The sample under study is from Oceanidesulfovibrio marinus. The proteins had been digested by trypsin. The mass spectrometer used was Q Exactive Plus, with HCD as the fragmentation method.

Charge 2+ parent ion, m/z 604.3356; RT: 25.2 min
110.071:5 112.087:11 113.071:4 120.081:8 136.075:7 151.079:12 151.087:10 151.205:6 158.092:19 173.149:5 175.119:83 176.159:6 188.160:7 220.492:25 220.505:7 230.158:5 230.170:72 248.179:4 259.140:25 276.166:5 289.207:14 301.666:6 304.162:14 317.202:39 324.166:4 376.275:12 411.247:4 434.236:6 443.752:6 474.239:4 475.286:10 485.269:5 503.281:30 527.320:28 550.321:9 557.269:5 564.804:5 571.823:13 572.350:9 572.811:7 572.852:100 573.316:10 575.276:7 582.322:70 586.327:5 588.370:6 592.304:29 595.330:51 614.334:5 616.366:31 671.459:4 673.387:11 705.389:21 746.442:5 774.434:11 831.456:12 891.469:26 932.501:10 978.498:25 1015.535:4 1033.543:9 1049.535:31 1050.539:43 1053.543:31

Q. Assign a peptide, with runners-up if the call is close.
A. (tmt)-SWIGTGTTR
How sure: high, 99%
Not ruled out: none in contention

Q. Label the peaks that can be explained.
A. 112.09: imm R-NH3, 158.09: y(1)-NH3, 175.12: y(1), 230.17: tag ion, 259.14: y(2)-NH3, 276.17: y(2), 289.21: a(1), 317.20: b(1), 434.24: y(4), 475.29: a(2), 485.27: b(2)-H2O, 503.28: b(2), 575.28: y(6)-NH3, 588.37: a(3), 592.30: y(6), 595.33: parent-H2O^2, 616.37: b(3), 673.39: b(4), 705.39: y(7), 746.44: a(5), 774.43: b(5), 831.46: b(6), 891.47: y(8), 932.50: b(7), 1015.54: b(8)-H2O, 1033.54: b(8)

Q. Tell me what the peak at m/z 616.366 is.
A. m/z 616.366 is assigned as b(3), that is, the first 3 residues (SWI), charge 1+.

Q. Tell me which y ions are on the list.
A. y1, y2, y4, y6, y7 and y8.

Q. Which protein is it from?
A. Tetratricopeptide repeat protein (E8L03_09175, A0ABX6NEQ6), residues 21 to 29 (not unique: other genes encoding it, 1).